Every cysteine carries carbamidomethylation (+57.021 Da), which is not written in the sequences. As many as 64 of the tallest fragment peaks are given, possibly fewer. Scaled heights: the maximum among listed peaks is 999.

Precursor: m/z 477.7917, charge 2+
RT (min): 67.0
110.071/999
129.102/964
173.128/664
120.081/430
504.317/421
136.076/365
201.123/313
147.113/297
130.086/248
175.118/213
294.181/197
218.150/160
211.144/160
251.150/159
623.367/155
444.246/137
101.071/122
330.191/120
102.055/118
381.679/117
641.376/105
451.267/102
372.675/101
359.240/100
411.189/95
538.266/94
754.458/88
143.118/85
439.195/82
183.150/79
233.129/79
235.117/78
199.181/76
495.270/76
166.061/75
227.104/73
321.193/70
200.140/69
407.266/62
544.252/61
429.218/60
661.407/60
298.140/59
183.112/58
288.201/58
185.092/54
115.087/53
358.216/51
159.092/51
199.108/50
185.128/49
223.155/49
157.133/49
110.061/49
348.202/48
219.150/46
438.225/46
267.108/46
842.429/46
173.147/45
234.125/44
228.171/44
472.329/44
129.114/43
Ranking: {"SLIHPLFK": 0.99}
Modifications: none
Mass error: -1.0 ppm
Matched intensity: 62%
Backbone bonds with an ion: 6 of 7
Species: Cupriavidus metallidurans
Precursor neutral mass: 953.569 Da
What each peak is: 110.071 H immonium, 129.102 y(1)-H2O, 173.128 a(2), 120.081 F immonium, 504.317 y(4), 201.123 b(2), 147.113 y(1), 130.086 y(1)-NH3, 294.181 y(2), 211.144 int PL, 251.150 int IH, 641.376 y(5), 451.267 b(4), 754.458 y(6), 183.150 int PL-CO, 235.117 int HP, 495.270 int HPLF, 321.193 y(5)²⁺, 407.266 y(3), 661.407 b(6), 183.112 b(2)-H2O, 223.155 int IH-CO, 348.202 int IHP

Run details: The sample was obtained from Cupriavidus metallidurans CH34. Recorded for this sample: medium: Tris-buffered mineral salt medium with sodium gluconate. The proteins underwent trypsin digestion. The instrument in this experiment was Orbitrap Exploris 480; ions were fragmented by HCD.